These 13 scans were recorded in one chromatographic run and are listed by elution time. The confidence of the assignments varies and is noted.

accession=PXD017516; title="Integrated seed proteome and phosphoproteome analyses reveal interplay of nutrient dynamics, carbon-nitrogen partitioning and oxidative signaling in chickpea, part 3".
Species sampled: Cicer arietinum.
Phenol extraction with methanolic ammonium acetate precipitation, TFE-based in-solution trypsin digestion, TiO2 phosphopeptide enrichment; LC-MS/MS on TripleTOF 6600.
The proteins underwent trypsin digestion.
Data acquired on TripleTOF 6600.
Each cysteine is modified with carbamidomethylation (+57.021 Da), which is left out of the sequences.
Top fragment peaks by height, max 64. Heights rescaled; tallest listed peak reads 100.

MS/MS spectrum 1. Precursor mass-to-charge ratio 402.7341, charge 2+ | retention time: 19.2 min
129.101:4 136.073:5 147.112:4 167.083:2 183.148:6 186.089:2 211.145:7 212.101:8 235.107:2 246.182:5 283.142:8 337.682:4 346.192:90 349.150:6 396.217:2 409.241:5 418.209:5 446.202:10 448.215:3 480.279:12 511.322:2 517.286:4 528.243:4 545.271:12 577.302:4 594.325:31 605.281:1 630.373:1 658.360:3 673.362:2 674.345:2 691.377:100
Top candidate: IPNAYVK (highly likely, 95%)
Calculated monoisotopic mass: 803.4541 Da
Bond coverage: 6 of 6
Species: Cicer arietinum
Neutral mass: 803.454 Da
Order taken from the database: none
Assigned peaks:
147.11 → y1
246.18 → y2
409.24 → y3
480.28 → y4
594.33 → y5
691.38 → y6
346.19 → y6^2
211.15 → b2
396.22 → b4
658.36 → b6
129.10 → y1-H2O
577.30 → y5-NH3
674.35 → y6-NH3
337.68 → y6-NH3^2
183.15 → a2
212.10 → int(PN)
235.11 → int(AY)
283.14 → int(PNA)
349.15 → int(NAY)
446.20 → int(PNAY)
545.27 → int(PNAYV)
136.07 → imm Y

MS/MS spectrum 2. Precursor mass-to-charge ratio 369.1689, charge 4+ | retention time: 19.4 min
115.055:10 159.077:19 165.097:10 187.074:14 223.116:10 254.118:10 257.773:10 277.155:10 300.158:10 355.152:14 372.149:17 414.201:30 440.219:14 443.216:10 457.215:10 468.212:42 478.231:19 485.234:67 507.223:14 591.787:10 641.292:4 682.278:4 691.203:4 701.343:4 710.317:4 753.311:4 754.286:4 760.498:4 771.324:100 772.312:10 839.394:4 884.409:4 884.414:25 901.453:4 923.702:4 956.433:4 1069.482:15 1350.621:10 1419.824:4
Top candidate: no peptide assigned
Neutral mass: 1472.646 Da

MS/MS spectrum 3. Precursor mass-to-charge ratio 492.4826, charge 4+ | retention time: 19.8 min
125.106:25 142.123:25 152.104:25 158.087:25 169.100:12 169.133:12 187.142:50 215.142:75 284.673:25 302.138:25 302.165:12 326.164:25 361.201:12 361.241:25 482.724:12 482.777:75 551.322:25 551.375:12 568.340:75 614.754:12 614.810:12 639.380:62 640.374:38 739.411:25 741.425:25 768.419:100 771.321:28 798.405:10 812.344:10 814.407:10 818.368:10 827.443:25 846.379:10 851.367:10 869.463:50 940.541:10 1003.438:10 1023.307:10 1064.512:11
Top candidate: not identified
Neutral mass: 1965.901 Da

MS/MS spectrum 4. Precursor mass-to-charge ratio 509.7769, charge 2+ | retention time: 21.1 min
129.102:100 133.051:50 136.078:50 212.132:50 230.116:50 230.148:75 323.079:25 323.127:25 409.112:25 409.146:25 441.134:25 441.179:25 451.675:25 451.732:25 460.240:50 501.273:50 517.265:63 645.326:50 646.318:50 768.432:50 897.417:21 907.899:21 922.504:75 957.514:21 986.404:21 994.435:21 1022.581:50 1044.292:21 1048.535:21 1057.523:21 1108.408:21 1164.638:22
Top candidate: no confident match
Neutral mass: 1017.539 Da

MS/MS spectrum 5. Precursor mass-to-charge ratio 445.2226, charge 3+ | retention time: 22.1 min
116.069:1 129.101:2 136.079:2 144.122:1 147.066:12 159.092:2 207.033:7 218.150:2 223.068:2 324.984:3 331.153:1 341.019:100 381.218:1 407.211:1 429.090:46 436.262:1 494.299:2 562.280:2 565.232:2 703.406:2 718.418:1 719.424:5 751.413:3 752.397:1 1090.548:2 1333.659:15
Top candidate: DKDSHWALYAK (highly likely, 90%)
Calculated monoisotopic mass: 1332.6463 Da
Bond coverage: 5 of 10
Species: Cicer arietinum
Neutral mass: 1332.646 Da
Order taken from the database: D1-K2, D3-H5, W6-A7, A10-K11
Assigned peaks:
218.15 → y2
381.22 → y3
494.30 → y4
751.41 → y6
1090.55 → y9
129.10 → y1-H2O
565.23 → b5-H2O
1333.66 → parent
159.09 → imm W

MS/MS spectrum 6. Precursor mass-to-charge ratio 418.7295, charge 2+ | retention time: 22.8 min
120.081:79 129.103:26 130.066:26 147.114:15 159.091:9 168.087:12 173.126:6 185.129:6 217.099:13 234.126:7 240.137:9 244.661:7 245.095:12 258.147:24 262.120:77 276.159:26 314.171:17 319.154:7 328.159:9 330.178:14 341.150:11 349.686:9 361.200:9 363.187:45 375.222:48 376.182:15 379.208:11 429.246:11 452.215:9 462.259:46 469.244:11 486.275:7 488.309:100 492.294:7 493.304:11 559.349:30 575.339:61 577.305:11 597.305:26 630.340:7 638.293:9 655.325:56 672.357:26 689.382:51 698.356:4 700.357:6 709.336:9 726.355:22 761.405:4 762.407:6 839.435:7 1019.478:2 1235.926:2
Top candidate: FNIVSEK (almost certain, 98%)
Calculated monoisotopic mass: 835.4440 Da
Bond coverage: 6 of 6
Species: Cicer arietinum
Neutral mass: 835.444 Da
Order taken from the database: none
Assigned peaks:
147.11 → y1
276.16 → y2
363.19 → y3
462.26 → y4
575.34 → y5
689.38 → y6
262.12 → b2
129.10 → y1-H2O
258.15 → y2-H2O
672.36 → y6-NH3
245.10 → b2-NH3
234.13 → a2
120.08 → imm F

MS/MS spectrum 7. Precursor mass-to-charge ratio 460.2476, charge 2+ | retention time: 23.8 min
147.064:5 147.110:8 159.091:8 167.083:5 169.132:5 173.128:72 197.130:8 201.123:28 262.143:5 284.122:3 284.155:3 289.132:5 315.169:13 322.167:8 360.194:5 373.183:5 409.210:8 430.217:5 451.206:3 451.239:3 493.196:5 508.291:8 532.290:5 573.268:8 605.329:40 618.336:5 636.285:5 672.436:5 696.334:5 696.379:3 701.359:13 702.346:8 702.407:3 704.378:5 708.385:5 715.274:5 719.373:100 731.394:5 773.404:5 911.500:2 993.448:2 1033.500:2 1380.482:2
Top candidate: SINPVFDK (more likely than not, 75%)
Neutral mass: 918.481 Da
Assigned peaks:
147.11 → y1
262.14 → y2
409.21 → y3
605.33 → y5
719.37 → y6
360.19 → y6^2
201.12 → b2
315.17 → b3
701.36 → y6-H2O
702.35 → y6-NH3
173.13 → a2
451.24 → parent-H2O^2
169.13 → int(PV-CO)
197.13 → int(PV)

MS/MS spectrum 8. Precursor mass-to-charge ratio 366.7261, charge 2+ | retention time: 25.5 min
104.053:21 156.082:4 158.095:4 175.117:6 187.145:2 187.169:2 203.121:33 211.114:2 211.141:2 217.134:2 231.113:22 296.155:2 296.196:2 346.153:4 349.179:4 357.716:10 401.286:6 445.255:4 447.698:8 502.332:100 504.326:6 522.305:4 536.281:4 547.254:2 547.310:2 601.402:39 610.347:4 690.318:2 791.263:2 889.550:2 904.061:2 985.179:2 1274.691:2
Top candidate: unidentified
Neutral mass: 731.438 Da

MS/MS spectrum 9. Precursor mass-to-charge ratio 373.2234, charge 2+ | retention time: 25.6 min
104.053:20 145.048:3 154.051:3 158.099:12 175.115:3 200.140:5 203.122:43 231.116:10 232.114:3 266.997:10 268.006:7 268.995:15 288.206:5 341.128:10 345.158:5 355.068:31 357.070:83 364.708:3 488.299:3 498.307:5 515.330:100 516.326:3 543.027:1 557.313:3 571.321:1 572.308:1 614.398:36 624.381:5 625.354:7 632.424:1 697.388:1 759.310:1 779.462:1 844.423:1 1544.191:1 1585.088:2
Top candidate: MAAALLR (less likely, 30%); else MAAAILR (less likely, 30%)
Mass alone cannot separate the I and L versions.
Neutral mass: 744.432 Da
Assigned peaks for the leading candidate:
288.21 → y2
614.40 → y6
345.16 → b4
571.32 → b6
364.71 → parent-NH3^2
104.05 → imm M

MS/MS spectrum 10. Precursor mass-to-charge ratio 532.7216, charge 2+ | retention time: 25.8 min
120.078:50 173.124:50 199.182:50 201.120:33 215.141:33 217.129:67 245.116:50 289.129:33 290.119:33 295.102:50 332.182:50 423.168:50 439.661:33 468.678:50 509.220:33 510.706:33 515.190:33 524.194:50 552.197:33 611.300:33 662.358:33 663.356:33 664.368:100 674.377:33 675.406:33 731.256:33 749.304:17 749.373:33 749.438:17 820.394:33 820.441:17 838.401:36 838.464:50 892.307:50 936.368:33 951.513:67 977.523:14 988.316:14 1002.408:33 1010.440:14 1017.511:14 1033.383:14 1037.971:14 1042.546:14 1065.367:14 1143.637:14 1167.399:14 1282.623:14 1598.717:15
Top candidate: no peptide assigned
Neutral mass: 1063.429 Da

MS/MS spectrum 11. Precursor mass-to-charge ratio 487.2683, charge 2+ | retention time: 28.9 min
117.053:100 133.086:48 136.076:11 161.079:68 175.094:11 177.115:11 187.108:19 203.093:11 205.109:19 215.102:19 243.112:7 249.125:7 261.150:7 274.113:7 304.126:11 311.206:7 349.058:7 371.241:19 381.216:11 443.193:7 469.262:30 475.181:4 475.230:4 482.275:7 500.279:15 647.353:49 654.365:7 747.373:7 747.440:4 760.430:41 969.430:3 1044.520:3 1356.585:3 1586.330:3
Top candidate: none found
Neutral mass: 972.522 Da

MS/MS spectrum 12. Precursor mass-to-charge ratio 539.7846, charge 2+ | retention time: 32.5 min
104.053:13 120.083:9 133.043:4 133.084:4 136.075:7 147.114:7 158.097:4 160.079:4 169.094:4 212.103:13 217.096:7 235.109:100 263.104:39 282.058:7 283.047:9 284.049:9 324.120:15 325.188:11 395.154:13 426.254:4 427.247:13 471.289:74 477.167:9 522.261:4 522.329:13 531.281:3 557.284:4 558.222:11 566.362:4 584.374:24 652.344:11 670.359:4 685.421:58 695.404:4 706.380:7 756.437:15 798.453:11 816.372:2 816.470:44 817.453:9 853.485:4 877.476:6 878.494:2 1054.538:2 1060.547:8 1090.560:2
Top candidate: unassigned
Neutral mass: 1077.555 Da

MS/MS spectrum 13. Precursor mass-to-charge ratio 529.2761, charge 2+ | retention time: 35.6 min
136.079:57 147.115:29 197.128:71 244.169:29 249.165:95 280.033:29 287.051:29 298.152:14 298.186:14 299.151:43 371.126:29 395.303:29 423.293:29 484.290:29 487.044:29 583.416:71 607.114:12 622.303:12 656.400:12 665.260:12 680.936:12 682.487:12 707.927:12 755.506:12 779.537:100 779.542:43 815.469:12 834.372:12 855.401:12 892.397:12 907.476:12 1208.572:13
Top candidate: unassigned
Neutral mass: 1056.538 Da